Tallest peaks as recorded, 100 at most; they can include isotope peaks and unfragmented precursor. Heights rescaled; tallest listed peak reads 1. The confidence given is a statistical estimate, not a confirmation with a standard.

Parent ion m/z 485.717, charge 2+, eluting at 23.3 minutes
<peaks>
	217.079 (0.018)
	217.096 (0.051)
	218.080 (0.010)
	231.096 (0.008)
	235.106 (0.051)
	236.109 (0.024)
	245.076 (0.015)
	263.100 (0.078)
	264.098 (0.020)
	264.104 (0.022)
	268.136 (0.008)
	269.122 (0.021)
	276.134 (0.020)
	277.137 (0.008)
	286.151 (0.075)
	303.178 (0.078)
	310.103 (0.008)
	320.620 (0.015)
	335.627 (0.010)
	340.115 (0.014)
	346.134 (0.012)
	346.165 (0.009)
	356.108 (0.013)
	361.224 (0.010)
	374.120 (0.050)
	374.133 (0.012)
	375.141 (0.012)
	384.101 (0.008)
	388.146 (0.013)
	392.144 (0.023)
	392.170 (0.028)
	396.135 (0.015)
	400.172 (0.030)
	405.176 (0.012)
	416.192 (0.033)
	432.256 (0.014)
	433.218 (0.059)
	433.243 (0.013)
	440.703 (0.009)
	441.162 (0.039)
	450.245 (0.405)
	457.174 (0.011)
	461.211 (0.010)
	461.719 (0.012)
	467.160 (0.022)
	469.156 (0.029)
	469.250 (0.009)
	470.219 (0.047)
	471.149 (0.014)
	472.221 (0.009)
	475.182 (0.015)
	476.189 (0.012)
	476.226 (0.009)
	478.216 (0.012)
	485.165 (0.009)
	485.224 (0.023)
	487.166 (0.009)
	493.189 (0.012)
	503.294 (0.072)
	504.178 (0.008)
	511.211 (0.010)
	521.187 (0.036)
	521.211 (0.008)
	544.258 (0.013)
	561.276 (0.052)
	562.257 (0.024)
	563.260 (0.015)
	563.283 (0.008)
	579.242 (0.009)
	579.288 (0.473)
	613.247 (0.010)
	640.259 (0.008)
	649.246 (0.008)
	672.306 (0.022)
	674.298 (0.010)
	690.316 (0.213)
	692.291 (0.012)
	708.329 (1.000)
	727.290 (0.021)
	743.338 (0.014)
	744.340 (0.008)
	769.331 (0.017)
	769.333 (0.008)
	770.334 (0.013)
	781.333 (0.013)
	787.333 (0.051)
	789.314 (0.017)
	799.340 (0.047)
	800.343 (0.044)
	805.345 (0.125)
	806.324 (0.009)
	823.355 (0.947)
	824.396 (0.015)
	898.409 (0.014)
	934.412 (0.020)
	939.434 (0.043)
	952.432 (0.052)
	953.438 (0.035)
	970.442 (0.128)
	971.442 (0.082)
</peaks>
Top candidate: FDEEFQR
Estimated confidence: 99%
Runners-up: none found
PTMs: none | Molecular formula: C43H59N11O15 | Cleavages seen: 5 of 6 | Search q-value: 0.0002 | Peptide ends: one end was not made by the enzyme
Peak labels:
m/z 235.106: a2+
m/z 245.076: internal DE
m/z 263.100: b2+
m/z 264.104: b2+ isotope
m/z 276.134: internal FQ
m/z 277.137: internal FQ isotope
m/z 286.151: y2-NH3+
m/z 303.178: y2+
m/z 356.108: internal DEE-H2O
m/z 374.120: internal DEE
m/z 374.133: b3-H2O+
m/z 392.144: b3+
m/z 405.176: internal EFQ
m/z 433.218: y3-NH3+
m/z 450.245: y3+
m/z 493.189: a4+
m/z 521.187: b4+
m/z 561.276: y4-H2O+
m/z 562.257: y4-NH3+
m/z 563.260: y4-NH3+ isotope
m/z 579.288: y4+
m/z 690.316: y5-H2O+
m/z 708.329: y5+
m/z 805.345: y6-H2O+
m/z 806.324: y6-NH3+
m/z 823.355: y6+

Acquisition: Sampled organism(s): Caulobacter vibrioides NA1000. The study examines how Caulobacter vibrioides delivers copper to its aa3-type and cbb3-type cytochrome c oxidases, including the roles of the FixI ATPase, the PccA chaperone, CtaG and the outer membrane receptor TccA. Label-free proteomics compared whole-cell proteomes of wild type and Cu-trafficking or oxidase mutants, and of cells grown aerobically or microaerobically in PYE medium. Conditions of this sample: strain: NA1000; material: whole cells. Proteins were subjected to digestion with trypsin. Acquired on timsTOF Pro.